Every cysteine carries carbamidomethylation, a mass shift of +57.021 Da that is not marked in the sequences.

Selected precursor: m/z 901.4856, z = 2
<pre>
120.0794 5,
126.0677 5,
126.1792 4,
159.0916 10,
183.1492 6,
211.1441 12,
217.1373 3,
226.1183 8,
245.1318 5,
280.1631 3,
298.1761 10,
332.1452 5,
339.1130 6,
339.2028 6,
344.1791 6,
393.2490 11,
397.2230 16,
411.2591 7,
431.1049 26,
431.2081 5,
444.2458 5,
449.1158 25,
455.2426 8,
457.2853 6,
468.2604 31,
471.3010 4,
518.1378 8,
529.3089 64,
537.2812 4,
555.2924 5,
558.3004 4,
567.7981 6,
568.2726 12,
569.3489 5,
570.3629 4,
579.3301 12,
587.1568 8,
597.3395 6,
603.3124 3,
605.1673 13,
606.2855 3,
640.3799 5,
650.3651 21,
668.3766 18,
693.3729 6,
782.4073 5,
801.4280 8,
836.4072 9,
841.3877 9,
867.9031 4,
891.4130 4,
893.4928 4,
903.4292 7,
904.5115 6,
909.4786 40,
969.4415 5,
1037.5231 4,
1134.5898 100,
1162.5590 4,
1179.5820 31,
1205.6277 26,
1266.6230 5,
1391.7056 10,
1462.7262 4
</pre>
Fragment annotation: {"y5": 529.3089, "y9": 909.4786, "y9++": 455.2426, "y11": 1134.5898, "y11++": 567.7981, "y12": 1205.6277, "y12++": 603.3124, "y13": 1391.7056, "y15++": 801.4280, "b3": 298.1761, "b4": 411.2591, "b5": 597.3395, "b6": 668.3766, "b8": 893.4928, "b3-H2O": 280.1631, "b4-H2O": 393.2490, "b5-H2O": 579.3301, "b6-H2O": 650.3651, "a6": 640.3799, "int(LP-CO)": 183.1492, "int(LP)": 211.1441, "int(PQ)": 226.1183, "int(PLW)": 397.2230, "int(PLWA)": 468.2604, "int(PQPPAD)": 606.2855, "int(PLWAPQ)": 693.3729, "imm. W": 159.0916}
Peptide candidates: {"SLPLWAPQPPADPGSLR": "99%"}
Formula: C83H128N22O23
Mass error: +2.4 ppm
Backbone bonds with an ion: 7 of 16
Protein: CD177 antigen (CD177, Q8N6Q3)
Residues: 116-132
Organism: Homo sapiens
Precursor neutral mass: 1800.957 Da
Termini: one end was not made by the enzyme

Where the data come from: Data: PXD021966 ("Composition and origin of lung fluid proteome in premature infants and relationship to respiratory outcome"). Organism(s): Homo sapiens. Recorded for this sample: material: tracheal aspirate; clinical group: intubated premature infant with lung injury. Protein digestion was performed with trypsin. Run on Q Exactive, fragmented with HCD.